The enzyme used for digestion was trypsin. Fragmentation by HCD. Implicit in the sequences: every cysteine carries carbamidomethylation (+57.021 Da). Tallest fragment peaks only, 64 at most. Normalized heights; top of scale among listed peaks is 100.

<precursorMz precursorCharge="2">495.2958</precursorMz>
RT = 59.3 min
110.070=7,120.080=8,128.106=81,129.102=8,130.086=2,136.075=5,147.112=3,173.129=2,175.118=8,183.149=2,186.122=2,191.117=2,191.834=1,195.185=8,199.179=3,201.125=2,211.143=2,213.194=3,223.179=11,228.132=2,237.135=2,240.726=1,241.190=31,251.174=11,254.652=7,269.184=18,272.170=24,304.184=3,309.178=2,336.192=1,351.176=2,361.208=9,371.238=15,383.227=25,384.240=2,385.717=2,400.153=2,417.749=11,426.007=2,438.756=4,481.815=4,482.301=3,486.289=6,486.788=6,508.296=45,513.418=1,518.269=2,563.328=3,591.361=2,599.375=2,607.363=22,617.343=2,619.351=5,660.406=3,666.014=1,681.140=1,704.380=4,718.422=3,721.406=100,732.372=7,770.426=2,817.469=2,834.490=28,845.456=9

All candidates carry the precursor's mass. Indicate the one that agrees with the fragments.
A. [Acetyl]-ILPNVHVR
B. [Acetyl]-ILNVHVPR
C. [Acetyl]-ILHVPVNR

Answer: B
b and y ions with a match: 6 for A, 15 for B and 6 for C.

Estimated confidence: very strong
Annotated peaks: y6 (721.406), a1 (128.106), y4 (508.296), a2 (241.190), y7 (834.490), b3 (383.227), y2 (272.170), y5 (607.363), b2 (269.184), y3 (371.238), b2-18 (251.174), y7^2 (417.749), y6^2 (361.208), y1 (175.118), Imm-H (110.070), y4^2 (254.652), p-18^2 M+1 (486.788), p-18^2 (486.289), b5 (619.351), y6-17 (704.380), y5^2 (304.184), b6 (718.422), y7-17 (817.469), internal NVH (351.176), a5 (591.361), internal LN (228.132), internal VH (237.135)